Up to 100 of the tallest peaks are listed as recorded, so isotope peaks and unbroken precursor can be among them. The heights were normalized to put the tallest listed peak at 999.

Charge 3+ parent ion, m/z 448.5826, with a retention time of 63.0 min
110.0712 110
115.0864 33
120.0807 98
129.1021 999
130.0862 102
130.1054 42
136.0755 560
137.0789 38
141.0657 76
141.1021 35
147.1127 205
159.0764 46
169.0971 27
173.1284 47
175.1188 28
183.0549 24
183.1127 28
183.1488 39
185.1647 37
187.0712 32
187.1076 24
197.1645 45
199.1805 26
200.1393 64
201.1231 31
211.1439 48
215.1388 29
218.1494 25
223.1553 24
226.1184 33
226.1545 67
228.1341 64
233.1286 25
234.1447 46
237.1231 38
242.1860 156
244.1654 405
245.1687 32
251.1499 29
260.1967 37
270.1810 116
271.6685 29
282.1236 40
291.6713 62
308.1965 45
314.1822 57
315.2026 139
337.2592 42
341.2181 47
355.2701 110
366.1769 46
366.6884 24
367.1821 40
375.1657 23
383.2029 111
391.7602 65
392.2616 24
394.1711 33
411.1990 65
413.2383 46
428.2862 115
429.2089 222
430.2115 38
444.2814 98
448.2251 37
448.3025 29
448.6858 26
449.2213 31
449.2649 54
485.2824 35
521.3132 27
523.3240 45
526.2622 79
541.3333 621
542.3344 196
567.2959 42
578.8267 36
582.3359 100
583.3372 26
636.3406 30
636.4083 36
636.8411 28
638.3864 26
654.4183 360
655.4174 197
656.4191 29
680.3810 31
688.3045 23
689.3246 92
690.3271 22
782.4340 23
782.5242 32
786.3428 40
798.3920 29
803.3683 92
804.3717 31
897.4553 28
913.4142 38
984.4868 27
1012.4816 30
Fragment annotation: 129.10 -> y1-H2O, 130.09 -> y1-NH3, 130.11 -> y1-H2O 13C, 136.08 -> Imm-Y, 137.08 -> Imm-Y 13C, 147.11 -> y1, 169.10 -> b2-NH3, 226.15 -> y2-H2O, 244.17 -> y2, 245.17 -> y2 13C, 314.18 -> b3, 315.20 -> y3, 341.22 -> internal-NIL, 375.17 -> internal-PYN, 411.20 -> b4-H2O, 428.29 -> y4, 429.21 -> b4, 430.21 -> b4 13C, 526.26 -> b5, 638.39 -> y6-NH3, 689.32 -> b6, 690.33 -> b6 13C, 786.34 -> b7-NH3, 803.37 -> b7, 804.37 -> b7 13C
Top hit: KGQDPYNILAPK
Match confidence: very strong
PTMs: none
Elemental formula: C61H98N16O18
Precursor mass error: +1.1 ppm
Explained intensity: 44%
Protein match: Cytochrome c oxidase subunit 5B, mitochondrial (COX5B, P00428)
Location: 57-68
Protein's organism: Bos taurus
Precursor neutral mass: 1342.726 Da
Stretches of unproven order: K1-Q3
Probable co-eluting peptide: LKLPPLSK/2 at m/z 448.30, with 234.14 -> y2, 242.19 -> b2, 355.27 -> b3, 444.28 -> y4, 541.33 -> y5, 654.42 -> y6

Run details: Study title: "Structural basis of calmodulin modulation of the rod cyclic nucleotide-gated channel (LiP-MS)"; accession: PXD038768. Sample: Bos taurus. Recorded for this sample: material: rod outer segment membranes. For digestion, trypsin was used. For these measurements the instrument was Orbitrap Exploris 480 and fragmentation was done by HCD.